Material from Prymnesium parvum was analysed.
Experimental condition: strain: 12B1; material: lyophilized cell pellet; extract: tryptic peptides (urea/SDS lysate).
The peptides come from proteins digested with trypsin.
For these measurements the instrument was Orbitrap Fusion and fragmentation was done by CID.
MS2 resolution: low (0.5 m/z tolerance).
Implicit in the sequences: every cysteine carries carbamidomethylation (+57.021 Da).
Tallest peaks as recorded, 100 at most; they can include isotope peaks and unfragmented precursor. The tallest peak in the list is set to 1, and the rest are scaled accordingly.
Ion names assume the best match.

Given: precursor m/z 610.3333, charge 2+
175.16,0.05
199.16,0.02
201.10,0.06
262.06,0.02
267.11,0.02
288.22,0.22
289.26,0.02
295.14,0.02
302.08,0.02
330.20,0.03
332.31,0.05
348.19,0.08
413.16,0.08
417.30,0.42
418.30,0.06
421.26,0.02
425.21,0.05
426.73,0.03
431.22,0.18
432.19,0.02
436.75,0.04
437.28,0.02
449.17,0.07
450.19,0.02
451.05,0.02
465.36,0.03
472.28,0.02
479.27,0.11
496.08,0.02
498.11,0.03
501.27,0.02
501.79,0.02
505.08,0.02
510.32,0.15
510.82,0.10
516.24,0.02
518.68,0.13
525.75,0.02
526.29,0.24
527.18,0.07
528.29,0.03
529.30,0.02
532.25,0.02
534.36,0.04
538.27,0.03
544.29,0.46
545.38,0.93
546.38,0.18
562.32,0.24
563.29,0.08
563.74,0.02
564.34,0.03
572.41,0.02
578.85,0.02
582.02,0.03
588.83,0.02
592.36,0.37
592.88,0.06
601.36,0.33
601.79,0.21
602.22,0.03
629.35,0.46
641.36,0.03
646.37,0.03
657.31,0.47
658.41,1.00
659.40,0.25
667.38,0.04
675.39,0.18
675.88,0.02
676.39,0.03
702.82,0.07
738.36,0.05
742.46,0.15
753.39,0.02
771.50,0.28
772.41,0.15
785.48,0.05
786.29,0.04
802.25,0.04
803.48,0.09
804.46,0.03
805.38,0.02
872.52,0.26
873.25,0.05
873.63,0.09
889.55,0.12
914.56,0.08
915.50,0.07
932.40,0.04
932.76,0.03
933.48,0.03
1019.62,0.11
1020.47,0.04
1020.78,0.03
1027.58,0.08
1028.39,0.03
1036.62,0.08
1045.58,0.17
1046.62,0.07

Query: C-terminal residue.
R = arginine.

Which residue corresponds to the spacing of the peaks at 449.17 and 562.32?
A residue mass of 113.08, that of leucine or isoleucine (L/I), matches the observed gap of 113.15.

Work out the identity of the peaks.
y1 +R 175.16
y2 +L 288.22
y3 +E 417.30
y4 +Q 545.38
y5 +L 658.41
y6 +L 771.50
y7 +T 872.52
y8 +F 1019.62
y8²⁺ 510.32
b2 +EA 201.10
b3 +F 348.19
b4 +T 449.17
b5 +L 562.32
b6 +L 675.39
b7 +Q 803.48
b8 +E 932.40
b9 +L 1045.58
y5-NH3 641.36
y6-H2O 753.39
b3-H2O 330.20
b4-H2O 431.22
b5-H2O 544.29
b6-H2O 657.31
b7-H2O 785.48
b8-H2O 914.56
b9-H2O 1027.58
a4 421.26
precursor-H2O²⁺ 601.36
y3 iso1 418.30
b4-H2O iso1 432.19
b4 iso1 450.19
y4 iso1 546.38
b5 iso1 563.29
y5 iso1 659.40
y6 iso1 772.41
b7 iso1 804.46
y8 iso1 1020.47
b9-H2O iso1 1028.39
b9 iso1 1046.62

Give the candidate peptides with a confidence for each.
EAFTLLQELR (confident)